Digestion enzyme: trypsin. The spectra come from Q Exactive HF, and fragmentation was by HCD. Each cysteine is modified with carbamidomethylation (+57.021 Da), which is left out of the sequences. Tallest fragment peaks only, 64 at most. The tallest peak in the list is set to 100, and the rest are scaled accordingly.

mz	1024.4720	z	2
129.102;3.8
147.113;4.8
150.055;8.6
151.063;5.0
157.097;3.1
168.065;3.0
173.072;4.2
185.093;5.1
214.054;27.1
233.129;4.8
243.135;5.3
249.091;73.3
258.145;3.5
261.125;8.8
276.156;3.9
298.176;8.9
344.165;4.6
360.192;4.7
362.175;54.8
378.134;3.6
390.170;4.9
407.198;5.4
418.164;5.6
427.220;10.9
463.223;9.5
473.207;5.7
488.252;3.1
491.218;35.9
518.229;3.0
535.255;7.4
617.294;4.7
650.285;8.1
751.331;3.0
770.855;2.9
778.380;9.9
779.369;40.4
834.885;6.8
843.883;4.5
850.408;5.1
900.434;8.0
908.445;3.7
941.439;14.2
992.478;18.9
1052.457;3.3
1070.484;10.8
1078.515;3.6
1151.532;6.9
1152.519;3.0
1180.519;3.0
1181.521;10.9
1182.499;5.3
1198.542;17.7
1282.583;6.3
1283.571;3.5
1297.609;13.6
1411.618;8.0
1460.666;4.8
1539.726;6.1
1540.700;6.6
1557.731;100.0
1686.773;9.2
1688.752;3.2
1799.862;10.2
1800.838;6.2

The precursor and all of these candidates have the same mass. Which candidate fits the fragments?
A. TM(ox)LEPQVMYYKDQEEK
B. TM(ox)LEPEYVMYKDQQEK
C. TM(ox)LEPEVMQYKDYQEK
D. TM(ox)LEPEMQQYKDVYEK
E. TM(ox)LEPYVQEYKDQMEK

Final answer: E, TM(ox)LEPYVQEYKDQMEK.

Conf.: 99%
Fragment matches: 1557.731 -> y12, 249.091 -> b2, 362.175 -> b3, 779.369 -> y12++, 491.218 -> b4, 992.478 -> prec-CH4SO++, 1198.542 -> y9, 941.439 -> y7, 1297.609 -> y10, 427.220 -> b4-CH4SO, 1181.521 -> y9-NH3, 1070.484 -> y8, 1799.862 -> y14, 778.380 -> y6, 463.223 -> a4, 1686.773 -> y13, 298.176 -> b3-CH4SO, 261.125 -> int M(ox)L, 650.285 -> y5, 900.434 -> y14++, 535.255 -> y4, 834.885 -> y13-H2O++, 1540.700 -> y12-NH3, 1539.726 -> y12-H2O, 473.207 -> b4-H2O, 407.198 -> y3, 243.135 -> int LE, 185.093 -> b2-CH4SO, 850.408 -> b7, 390.170 -> y3-NH3, 1460.666 -> y11, 147.113 -> y1, 617.294 -> int PYVQE, 360.192 -> int PYV, 344.165 -> b3-H2O, 843.883 -> y13++, 276.156 -> y2, 129.102 -> y1-H2O, 258.145 -> y2-H2O, 488.252 -> int PYVQ, 518.229 -> y4-NH3, 751.331 -> b6, 1180.519 -> y9-H2O, 770.855 -> y12-NH3++